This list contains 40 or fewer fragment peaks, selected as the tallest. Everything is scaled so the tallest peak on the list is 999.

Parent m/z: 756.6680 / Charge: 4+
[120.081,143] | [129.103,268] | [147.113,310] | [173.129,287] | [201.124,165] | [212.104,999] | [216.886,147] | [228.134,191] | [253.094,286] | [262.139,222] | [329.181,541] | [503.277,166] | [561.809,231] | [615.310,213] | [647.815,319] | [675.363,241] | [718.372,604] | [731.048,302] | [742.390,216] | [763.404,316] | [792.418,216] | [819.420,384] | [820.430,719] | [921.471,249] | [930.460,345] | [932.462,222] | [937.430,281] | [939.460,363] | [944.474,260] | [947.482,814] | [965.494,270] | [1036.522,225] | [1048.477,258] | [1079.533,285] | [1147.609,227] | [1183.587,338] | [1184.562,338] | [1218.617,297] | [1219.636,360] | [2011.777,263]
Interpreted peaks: {"129.103": "y1-H2O", "147.113": "y1", "262.139": "y2", "329.181": "internal-TVQ", "503.277": "y5", "561.809": "b10-H2O++", "718.372": "y7", "763.404": "y15-NH3++", "819.420": "y8", "820.430": "y16-NH3++", "930.460": "y9-NH3", "947.482": "y9", "1147.609": "y11", "1218.617": "y12"}
Match: ALKEENIQTLLINPNIATVQTSQGLADK with an M+1 precursor [0.90]
Mods: none; Chemical formula: C131H224N36O45; Calculated monoisotopic mass: 3021.6346 Da; Explained intensity: 42%; Protein match: Multifunctional protein CAD (CAD, P27708); Location: 422-449; Organism: Homo sapiens; Neutral mass: 3022.643 Da (M+1 peak)

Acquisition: This sample is of Homo sapiens origin. Digestion was done with trypsin. Fragmentation used: HCD.